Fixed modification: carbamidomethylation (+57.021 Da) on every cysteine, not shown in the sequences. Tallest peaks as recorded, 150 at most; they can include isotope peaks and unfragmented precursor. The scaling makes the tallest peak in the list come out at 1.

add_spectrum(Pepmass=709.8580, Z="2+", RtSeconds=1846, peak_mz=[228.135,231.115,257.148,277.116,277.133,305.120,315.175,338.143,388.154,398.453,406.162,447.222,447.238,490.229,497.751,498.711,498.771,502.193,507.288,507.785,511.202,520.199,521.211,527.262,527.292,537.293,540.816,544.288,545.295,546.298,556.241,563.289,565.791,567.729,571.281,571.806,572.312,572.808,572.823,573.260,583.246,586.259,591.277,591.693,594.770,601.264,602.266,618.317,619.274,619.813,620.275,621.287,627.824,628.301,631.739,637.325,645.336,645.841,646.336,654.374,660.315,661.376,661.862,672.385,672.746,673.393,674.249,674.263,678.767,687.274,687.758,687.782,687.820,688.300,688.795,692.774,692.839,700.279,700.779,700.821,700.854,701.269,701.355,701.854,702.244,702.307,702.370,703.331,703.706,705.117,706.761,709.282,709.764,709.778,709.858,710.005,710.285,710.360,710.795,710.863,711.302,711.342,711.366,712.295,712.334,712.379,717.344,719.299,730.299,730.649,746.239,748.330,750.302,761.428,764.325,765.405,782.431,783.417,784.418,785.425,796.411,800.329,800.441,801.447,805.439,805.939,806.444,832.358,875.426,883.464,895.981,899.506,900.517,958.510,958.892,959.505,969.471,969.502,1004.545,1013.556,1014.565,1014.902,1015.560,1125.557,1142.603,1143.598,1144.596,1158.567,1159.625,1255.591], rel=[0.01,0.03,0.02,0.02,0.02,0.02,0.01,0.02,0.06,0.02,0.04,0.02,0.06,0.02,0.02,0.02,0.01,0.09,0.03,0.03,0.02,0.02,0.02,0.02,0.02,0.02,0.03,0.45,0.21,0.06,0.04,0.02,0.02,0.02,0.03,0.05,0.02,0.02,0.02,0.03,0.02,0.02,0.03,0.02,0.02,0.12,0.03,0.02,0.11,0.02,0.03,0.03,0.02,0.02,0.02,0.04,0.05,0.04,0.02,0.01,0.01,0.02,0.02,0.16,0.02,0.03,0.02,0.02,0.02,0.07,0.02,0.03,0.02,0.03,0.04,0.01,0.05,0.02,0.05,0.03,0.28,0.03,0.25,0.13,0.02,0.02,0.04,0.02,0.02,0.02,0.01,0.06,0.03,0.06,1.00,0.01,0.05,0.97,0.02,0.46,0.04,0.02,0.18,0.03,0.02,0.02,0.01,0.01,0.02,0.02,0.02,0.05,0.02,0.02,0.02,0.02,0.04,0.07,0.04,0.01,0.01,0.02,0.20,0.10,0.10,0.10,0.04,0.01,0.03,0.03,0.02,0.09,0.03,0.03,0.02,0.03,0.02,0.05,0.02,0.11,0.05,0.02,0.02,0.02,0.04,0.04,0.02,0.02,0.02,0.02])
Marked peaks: y(3) +WNK = 447.238 | y(4) +P = 544.288 | y(5) +K = 672.385 | y(6) +Q = 800.441 | y(7) +V = 899.506 | y(8) +N = 1013.556 | y(8)++ = 507.288 | y(9) +E = 1142.603 | y(9)++ = 571.806 | y(10)++ +F = 645.336 | b(2) +EF = 277.116 | b(3) +E = 406.162 | b(4) +N = 520.199 | b(5) +V = 619.274 | b(7) +QK = 875.426 | b(9) +PW = 1158.567 | y(4)-NH3 = 527.262 | y(6)-NH3 = 783.417 | y(8)-NH3++ = 498.771 | y(9)-NH3 = 1125.557 | y(9)-NH3++ = 563.289 | b(3)-H2O = 388.154 | b(4)-H2O = 502.193 | b(5)-H2O = 601.264 | b(6)-NH3 = 730.299 | b(9)-NH3++ = 571.281 | b(10)-NH3 = 1255.591 | b(10)-NH3++ = 628.301 | a(5) = 591.277 | prec-H2O++ = 700.854 | prec++ = 709.858 | internal VQ = 228.135 | internal FENV = 490.229 | y(8)++ iso1 = 507.785 | y(4) iso1 = 545.295 | y(4) iso2 = 546.298 | y(9)++ iso1 = 572.312 | y(9)++ iso2 = 572.808 | b(5)-H2O iso1 = 602.266 | b(5) iso1 = 620.275 | y(10)++ iso1 = 645.841 | y(5) iso1 = 673.393 | prec-H2O++ iso1 = 701.355 | prec-H2O++ iso2 = 701.854 | prec++ iso1 = 710.360 | prec++ iso2 = 710.863 | prec++ iso3 = 711.366 | y(6)-NH3 iso1 = 784.418 | y(6)-NH3 iso2 = 785.425 | y(6) iso1 = 801.447 | y(7) iso1 = 900.517 | y(8) iso1 = 1014.565 | y(8) iso2 = 1015.560 | y(9) iso1 = 1143.598 | y(9) iso2 = 1144.596
Ranked matches: {"EFENVQKPWNK": 0.99}
PTMs: none
Error: +1.7 ppm
Matched intensity: 71%
Backbone bonds with an ion: 9 of 10
Source protein: F-BAR domain-containing protein (BJG266_LOCUS36356, A0A815YYL4)
Observed mass: 1417.701 Da

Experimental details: The analysed material came from Adineta vaga. The sample: material: whole animal soluble protein extract. Protein cleavage by trypsin. Instrument | timsTOF Pro.